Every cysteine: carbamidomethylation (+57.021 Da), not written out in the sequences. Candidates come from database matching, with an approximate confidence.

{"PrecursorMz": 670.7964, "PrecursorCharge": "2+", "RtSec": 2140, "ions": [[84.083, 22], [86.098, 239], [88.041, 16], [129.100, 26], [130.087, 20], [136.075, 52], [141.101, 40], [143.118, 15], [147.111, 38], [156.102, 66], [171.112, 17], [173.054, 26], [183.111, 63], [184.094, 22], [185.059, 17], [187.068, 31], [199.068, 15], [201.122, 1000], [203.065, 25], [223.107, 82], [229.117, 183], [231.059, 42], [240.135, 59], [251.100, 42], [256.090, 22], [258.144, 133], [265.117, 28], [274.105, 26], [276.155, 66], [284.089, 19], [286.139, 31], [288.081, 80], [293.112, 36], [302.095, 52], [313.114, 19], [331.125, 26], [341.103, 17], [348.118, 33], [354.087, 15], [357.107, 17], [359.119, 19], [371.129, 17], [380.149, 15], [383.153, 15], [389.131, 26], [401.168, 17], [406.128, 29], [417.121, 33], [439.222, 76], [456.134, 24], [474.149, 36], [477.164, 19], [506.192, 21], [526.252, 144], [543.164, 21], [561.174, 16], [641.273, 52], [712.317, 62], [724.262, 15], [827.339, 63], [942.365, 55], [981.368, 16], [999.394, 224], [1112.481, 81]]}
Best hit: DILGDDADSYEK (almost certain, 99%)
PTMs: none
Formula: C56H85N13O25
Monoisotopic mass: 1339.5780 Da
Matched intensity: 84%
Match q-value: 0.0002
Stretches of unproven order: D1-I2
Fragment matches: a2 = 201.122, imm L/I = 86.098, y9 = 999.394, b2 = 229.117, y4 = 526.252, y2-H2O = 258.144, internal SY-CO = 223.107, y10 = 1112.481, internal GDD = 288.081, y3 = 439.222, y2 = 276.155, y7 = 827.339, y6 = 712.317, y8 = 942.365, y5 = 641.273, imm Y = 136.075, internal DDA = 302.095, internal DD = 231.059, internal SY = 251.100, y1 = 147.111, internal YE = 293.112, internal DDAD = 417.121, internal LGD = 286.139, internal DA = 187.068, internal YE-CO = 265.117, y1-H2O = 129.100, internal GD = 173.054, internal ADS = 274.105, internal DADS = 389.131, internal DS = 203.065, imm K-NH3 = 84.083, internal ADS-H2O = 256.090, y1-NH3 = 130.087, internal GDDA = 359.119, internal LG = 171.112, internal DS-H2O = 185.059, internal LGDD = 401.168, a1 = 88.041, y9-H2O = 981.368, internal LG-CO = 143.118, internal SYE = 380.149

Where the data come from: Cleavage enzyme: trypsin.